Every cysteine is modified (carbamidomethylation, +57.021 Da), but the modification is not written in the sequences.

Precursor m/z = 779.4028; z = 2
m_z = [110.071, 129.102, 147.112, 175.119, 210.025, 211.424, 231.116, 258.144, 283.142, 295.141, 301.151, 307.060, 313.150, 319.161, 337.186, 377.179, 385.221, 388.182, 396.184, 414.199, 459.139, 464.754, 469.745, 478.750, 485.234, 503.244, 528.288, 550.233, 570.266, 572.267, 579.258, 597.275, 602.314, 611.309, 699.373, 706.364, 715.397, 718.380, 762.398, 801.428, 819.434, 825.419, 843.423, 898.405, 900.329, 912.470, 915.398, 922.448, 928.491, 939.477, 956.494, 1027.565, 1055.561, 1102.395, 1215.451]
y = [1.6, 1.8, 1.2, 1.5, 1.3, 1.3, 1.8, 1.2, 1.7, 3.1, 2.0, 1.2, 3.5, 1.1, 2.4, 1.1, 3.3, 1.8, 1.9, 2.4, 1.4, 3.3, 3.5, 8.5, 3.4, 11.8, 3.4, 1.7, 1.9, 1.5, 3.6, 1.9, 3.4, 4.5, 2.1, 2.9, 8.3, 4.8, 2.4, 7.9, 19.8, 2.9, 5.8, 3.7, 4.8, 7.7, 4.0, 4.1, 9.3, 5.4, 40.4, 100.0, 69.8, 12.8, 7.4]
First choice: RLDGYLTHVPSQTA [0.90]
Theoretical neutral mass: 1556.7947 Da
Precursor mass error: -2.3 ppm
Measured neutral mass: 1556.791 Da
Residues whose order the peaks leave open: R1-D3, G4-L6, P10-S11, Q12-A14
Interpreted peaks:
m/z 110.071: immonium H
m/z 295.141: internal-PSQ-H2O
m/z 301.151: y3-H2O
m/z 313.150: internal-PSQ
m/z 319.161: y3
m/z 385.221: b3
m/z 388.182: y4-H2O
m/z 414.199: internal-PSQT
m/z 469.745: b8-H2O^2
m/z 478.750: b8^2
m/z 485.234: y5-H2O
m/z 503.244: y5
m/z 528.288: b9^2
m/z 602.314: y6
m/z 718.380: b6
m/z 801.428: b7-H2O
m/z 819.434: b7
m/z 956.494: b8
m/z 1027.565: a9
m/z 1055.561: b9

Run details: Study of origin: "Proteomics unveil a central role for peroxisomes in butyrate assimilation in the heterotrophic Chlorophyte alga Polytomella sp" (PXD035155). Sampled organism(s): Polytomella sp. SAG 198.80. The sample: strain: SAG 198.80; material: cells; medium: HAP medium with acetate (1 gC/L); time: exponential growth phase. Protein digestion was performed with trypsin. Note that the instrument was Q Exactive HF.